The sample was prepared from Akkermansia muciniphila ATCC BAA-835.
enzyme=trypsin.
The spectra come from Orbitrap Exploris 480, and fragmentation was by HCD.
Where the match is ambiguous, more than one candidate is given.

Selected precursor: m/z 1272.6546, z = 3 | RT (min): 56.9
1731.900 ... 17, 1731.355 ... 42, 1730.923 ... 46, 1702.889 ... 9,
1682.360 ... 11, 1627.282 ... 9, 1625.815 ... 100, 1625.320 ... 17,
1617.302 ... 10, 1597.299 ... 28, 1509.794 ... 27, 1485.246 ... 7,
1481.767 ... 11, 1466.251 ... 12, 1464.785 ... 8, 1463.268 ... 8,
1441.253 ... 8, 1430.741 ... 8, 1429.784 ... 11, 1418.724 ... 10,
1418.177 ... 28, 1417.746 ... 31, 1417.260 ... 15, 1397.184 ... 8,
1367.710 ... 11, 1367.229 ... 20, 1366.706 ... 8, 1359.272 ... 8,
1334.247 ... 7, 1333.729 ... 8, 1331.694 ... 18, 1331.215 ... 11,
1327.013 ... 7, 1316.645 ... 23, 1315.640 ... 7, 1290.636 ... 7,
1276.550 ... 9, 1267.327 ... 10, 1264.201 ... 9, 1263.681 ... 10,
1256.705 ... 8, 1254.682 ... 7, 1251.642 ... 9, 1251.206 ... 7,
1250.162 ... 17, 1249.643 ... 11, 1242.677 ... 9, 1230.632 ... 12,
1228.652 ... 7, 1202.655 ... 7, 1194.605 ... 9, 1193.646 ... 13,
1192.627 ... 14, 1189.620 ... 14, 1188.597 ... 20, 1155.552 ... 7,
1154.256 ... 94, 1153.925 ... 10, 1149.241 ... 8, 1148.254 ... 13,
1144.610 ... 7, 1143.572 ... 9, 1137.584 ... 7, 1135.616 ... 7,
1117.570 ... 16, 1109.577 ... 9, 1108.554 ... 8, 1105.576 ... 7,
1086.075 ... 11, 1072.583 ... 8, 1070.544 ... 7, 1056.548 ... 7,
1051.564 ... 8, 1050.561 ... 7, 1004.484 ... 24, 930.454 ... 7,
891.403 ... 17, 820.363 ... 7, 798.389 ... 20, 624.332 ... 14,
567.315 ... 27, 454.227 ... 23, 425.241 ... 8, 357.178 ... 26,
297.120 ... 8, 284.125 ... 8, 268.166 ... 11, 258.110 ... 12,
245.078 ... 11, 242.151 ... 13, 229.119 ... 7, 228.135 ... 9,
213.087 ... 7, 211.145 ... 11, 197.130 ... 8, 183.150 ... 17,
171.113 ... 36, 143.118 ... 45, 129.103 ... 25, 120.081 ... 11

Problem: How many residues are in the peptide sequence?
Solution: The peptide has 35 residues.

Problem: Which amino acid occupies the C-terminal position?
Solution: E, glutamate.

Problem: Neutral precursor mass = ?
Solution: 3814.942 Da, which is the difference m/z − 1.00728 multiplied by 3.

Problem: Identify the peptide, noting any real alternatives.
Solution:
1. GIADPIGC[+71.0371]GQTAYNNVARQLTTAIQAIIARMEQQE: 90%

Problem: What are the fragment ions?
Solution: 143.118 a2 | 171.113 b2 | 242.151 b3 | 258.110 y2-H2O | 268.166 internal PIG | 284.125 internal ADP | 357.178 b4 | 454.227 b5 | 567.315 b6 | 624.332 b7 | 798.389 b8 | 820.363 y6 | 891.403 y7 | 1004.484 y8 | 1050.561 y18++ | 1086.075 y19++ | 1117.570 y9 | 1135.616 y20++ | 1155.552 b12 | 1188.597 y10 | 1192.627 y21++ | 1249.643 y22++ | 1316.645 y11 | 1331.215 y23++ | 1366.706 y24++ | 1417.260 y25++ | 1463.268 b28++ | 1509.794 y27++ | 1625.320 y29++ | 1702.889 y15